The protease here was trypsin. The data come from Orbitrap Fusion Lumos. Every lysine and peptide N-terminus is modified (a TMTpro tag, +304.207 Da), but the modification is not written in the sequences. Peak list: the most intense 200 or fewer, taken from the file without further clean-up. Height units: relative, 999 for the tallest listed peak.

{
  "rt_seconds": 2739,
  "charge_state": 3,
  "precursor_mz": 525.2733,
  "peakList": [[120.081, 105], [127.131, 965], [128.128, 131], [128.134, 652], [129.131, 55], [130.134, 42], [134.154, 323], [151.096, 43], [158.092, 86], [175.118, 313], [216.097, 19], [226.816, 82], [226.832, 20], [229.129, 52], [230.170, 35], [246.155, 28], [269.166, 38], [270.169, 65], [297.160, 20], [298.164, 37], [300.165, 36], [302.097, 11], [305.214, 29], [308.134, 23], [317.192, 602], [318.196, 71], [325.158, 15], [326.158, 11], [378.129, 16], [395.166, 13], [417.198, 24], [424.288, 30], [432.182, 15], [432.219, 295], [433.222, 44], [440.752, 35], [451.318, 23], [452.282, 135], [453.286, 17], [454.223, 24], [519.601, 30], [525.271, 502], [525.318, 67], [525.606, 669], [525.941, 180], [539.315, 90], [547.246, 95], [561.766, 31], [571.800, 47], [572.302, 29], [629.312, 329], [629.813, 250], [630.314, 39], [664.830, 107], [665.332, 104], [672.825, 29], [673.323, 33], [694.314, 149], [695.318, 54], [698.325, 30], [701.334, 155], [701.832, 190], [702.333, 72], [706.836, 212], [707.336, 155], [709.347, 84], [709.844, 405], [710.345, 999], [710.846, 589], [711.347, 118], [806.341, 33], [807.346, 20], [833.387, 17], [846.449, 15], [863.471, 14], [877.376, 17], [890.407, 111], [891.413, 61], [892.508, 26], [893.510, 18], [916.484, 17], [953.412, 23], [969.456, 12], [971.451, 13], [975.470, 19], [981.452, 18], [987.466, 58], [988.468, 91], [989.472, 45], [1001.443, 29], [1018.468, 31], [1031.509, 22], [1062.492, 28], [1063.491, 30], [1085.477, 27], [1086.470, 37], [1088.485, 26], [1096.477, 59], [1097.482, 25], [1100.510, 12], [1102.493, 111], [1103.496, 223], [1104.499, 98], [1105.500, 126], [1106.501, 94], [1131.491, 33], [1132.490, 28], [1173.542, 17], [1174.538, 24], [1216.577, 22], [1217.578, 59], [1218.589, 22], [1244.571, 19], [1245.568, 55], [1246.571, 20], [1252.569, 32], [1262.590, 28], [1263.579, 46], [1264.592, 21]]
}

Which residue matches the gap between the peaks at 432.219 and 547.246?
The step is 115.027; aspartate (D) has residue mass 115.027 and matches it.

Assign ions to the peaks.
y1: 175.118
y2: 246.155
y3: 317.192
y4: 432.219
y5: 547.246
y6: 694.314
y8++: 454.223
y10++: 561.766
b1: 452.282
b2: 539.315
b5++: 440.752
b7++: 571.800
b8++: 629.312
b9++: 664.830
y1-NH3: 158.092
y2-NH3: 229.129
y3-NH3: 300.165
y7-NH3: 833.387
y7-NH3++: 417.198
y8-NH3: 890.407
y9-NH3: 1018.468
y10-NH3: 1105.500
b5-NH3: 863.471
a1: 424.288
p-NH3+++: 519.601
p+++: 525.271
int. SQ: 216.097
int. DDA: 302.097
int. FDD: 378.129
immonium F: 120.081
tag ion: 305.214
reporter ion: 127.131
reporter ion: 128.128
reporter ion: 128.134
reporter ion: 129.131
reporter ion: 130.134
reporter ion: 134.154
y3 13C: 318.196
y4 13C: 433.222
b1 13C: 453.286
p+++ 13C: 525.606
p+++ 13C2: 525.941
b7++ 13C: 572.302
b8++ 13C: 629.813
b8++ 13C2: 630.314
b9++ 13C: 665.332
y6 13C: 695.318
y8-NH3 13C: 891.413
y10-NH3 13C: 1106.501

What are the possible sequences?
FSQGRFDDAAR (very high, 99%)

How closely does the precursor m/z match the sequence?
The m/z calculates to 525.2729, so the error is +0.7 ppm.

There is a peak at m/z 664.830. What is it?
Ion: b9++. m/z: 664.830. Corresponds to the first 9 residues (FSQGRFDDA), charge 2+.

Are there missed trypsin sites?
Cleavage was missed after R5, for a total of 1.

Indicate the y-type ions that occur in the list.
y1, y2, y3, y4, y5, y6, y8 and y10.